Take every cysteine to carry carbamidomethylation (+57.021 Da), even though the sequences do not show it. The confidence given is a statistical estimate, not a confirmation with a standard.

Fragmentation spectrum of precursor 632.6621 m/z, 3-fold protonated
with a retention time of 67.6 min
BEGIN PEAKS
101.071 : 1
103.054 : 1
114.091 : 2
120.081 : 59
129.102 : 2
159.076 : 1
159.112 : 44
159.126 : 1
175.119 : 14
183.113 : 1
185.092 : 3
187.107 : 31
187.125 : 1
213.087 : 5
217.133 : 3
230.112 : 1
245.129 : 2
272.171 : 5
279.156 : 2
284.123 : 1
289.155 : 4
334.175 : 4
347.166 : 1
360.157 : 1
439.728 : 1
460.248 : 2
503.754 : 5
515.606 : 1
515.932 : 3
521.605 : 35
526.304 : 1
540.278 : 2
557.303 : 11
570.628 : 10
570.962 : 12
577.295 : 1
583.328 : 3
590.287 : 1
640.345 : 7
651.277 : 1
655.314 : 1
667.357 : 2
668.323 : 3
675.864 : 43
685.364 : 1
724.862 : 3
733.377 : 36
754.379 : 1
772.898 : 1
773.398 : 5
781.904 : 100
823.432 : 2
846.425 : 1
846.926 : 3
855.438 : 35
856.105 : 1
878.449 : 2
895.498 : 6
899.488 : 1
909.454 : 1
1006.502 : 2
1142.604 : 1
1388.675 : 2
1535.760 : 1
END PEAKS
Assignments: 175.119 (y1 +R), 347.166 (y3 +GD), 460.248 (y4 +L), 557.303 (y5 +P), 279.156 (y5(2+)), 685.364 (y6 +Q), 895.498 (y8 +PI), 526.304 (y9(2+) +R), 583.328 (y10(2+) +N), 640.345 (y11(2+) +N), 675.864 (y12(2+) +A), 733.377 (y13(2+) +D), 781.904 (y14(2+) +P), 521.605 (y14(3+)), 855.438 (y15(2+) +F), 570.628 (y15(3+)), 187.107 (b2 +SV), 334.175 (b3 +F), 540.278 (y5-NH3), 667.357 (y6-H2O), 724.862 (y13-NH3(2+)), 772.898 (y14-H2O(2+)), 846.425 (y15-H2O(2+)), 846.926 (y15-NH3(2+)), 159.112 (a2), 185.092 (PD-CO internal), 213.087 (PD internal), 217.133 (FP-CO internal), 245.129 (FP internal), 284.123 (PDA internal), 360.157 (FPD internal), 101.071 (immonium Q), 120.081 (immonium F), 570.962 (y15(3+) M+1)
Best match: SVFPDANNRPIQPLGDR - confident
Mods: none; Molecular formula: C82H130N26O26; Error: -0.3 ppm; Share of listed intensity explained: 89%; Backbone bonds with an ion: 13 of 16; Source protein: Alpha-carbonic anhydrase domain-containing protein (MARPO_0109s0051, A0A2R6WCP8); Position in protein: 305-321; Precursor neutral mass: 1894.964 Da

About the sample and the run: The biological material was derived from Marchantia polymorpha. Sample conditions: run type: fraction series; material: thallus with rhizoids; pooled conditions: Tak-1, Tak-2, Mpfer-1, Mpmri-1; extract: strong cation exchange fractionation; fraction: SCX fraction 8. Protease: trypsin. Setup: Q Exactive Plus, HCD.